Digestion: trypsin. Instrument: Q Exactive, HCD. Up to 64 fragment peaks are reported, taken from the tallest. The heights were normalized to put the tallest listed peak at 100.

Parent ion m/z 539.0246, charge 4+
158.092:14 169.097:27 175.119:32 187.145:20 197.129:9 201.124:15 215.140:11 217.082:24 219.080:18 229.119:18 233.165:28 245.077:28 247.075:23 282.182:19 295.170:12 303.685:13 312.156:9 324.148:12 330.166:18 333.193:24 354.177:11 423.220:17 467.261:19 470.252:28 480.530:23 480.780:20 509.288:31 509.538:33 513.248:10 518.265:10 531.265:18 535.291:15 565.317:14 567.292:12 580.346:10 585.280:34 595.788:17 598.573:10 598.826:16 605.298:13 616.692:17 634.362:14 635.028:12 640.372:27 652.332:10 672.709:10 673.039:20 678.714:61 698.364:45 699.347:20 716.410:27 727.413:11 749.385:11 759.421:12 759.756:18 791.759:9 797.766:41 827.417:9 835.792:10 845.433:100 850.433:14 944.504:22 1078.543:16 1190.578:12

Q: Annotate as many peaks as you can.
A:
312.156: internal-DTL-H2O
330.166: internal-DTL
333.193: y2
423.220: y6(2+)
470.252: y3
513.248: internal-FLDH
518.265: b4-NH3
531.265: b9-NH3(2+)
535.291: b4
585.280: y4
595.788: y9(2+)
605.298: b10(2+)
634.362: b5
652.332: y10(2+)
698.364: y5
749.385: b6
827.417: y6-H2O
845.433: y6
850.433: b7
944.504: y7
1078.543: b9
1190.578: y9

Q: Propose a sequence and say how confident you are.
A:
1. KKYDVDTLDMVFLDHWK 99%

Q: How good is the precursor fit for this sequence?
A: We calculate m/z 539.0239, so the error is +1.4 ppm.

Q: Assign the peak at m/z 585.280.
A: mz=585.280; ion=y4; description=the last 4 residues (DHWK), charge 1+

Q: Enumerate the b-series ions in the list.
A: b4, b5, b6, b7, b9 and b10.

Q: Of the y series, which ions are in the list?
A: y2, y3, y4, y5, y6, y7, y9 and y10.